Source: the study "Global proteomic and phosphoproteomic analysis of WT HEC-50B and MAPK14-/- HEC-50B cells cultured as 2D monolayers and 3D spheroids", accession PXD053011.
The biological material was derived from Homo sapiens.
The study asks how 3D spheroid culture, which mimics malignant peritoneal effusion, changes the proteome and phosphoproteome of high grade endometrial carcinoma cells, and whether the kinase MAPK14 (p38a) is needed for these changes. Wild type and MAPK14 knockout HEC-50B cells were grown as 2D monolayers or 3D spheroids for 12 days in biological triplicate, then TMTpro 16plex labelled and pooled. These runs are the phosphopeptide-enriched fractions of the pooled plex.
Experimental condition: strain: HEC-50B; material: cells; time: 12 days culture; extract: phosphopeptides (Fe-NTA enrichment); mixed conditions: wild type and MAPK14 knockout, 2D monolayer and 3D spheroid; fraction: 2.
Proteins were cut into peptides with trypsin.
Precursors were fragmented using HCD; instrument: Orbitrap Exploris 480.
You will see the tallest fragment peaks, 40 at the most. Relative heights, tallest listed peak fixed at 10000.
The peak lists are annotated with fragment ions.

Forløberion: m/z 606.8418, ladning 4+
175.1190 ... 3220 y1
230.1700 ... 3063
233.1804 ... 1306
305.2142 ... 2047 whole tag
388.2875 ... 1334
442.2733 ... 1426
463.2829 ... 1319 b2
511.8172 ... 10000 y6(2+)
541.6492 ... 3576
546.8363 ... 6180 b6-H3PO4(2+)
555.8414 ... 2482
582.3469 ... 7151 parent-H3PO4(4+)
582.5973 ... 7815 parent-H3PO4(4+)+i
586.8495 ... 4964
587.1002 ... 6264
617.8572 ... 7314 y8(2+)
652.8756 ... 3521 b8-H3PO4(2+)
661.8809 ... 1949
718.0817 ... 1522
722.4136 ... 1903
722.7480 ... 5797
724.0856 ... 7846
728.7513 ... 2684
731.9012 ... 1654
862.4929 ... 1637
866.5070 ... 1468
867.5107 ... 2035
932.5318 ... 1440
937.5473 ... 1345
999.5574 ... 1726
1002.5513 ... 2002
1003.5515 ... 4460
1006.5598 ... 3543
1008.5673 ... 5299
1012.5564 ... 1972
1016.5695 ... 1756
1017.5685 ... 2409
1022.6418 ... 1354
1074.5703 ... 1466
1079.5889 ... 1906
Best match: (+304.21)-GTAGK(+304.21)S(+79.97)PDLSSQK(+304.21)R
Certainty: probable, 90%
PTMs: a TMTpro tag on the N-terminus, a TMTpro tag on K5, phosphorylation on S6 and a TMTpro tag on K13 | Mass error: +1.1 ppm | Matched intensity: 37% | Protein's organism: Homo sapiens | Observed mass: 2423.338 Da